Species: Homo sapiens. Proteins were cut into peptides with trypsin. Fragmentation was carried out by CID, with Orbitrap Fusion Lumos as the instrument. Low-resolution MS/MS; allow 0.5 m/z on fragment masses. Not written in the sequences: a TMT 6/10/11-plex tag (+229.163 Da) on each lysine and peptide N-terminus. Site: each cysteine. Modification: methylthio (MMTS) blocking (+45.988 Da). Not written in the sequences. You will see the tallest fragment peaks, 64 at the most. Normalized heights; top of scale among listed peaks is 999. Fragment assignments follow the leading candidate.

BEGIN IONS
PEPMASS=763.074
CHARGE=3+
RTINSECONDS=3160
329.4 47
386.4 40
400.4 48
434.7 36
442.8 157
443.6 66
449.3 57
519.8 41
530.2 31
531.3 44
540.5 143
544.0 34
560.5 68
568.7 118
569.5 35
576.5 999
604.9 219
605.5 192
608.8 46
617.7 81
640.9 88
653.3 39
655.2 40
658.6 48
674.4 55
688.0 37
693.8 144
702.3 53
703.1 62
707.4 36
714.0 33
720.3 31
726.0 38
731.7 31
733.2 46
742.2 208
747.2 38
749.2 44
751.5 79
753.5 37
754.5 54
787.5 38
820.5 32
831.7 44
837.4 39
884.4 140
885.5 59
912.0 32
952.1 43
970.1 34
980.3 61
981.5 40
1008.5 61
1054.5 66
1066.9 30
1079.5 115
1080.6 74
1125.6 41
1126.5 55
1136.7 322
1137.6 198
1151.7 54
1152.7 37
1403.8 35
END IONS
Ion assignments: y5 674.4, y6 +P(ox) 787.5, y7 +P 884.4, y7^2 442.8, y9 +P(ox)G 1054.5, y10 +P 1151.7, y10^2 576.5, y11^2 +G 604.9, y14^2 +GNA 726.0, b5 653.3, b7 +PS 837.4, b9 +GN 1008.5, b10 +A 1079.5, b10^2 540.5, b11 +G 1136.7, b11^2 568.7, b12^2 +P 617.7, b14 +P(ox)G 1403.8, b14^2 702.3, b14-H2O^2 or b14-NH3^2 693.8, b15-H2O^2 or b15-NH3^2 742.2, y7 13C 885.5, b10 13C 1080.6, b11 13C 1137.6, y10 13C 1152.7
Top hit: VGPP(ox)GPSGNAGPP(ox)GPP(ox)GP(ox)AGK
Match confidence: low
Also possible: VGPP(ox)GPSGNAGPP(ox)GP(ox)P(ox)GPAGK [very low]
Localization is not certain.
Neutral mass: 2286.200 Da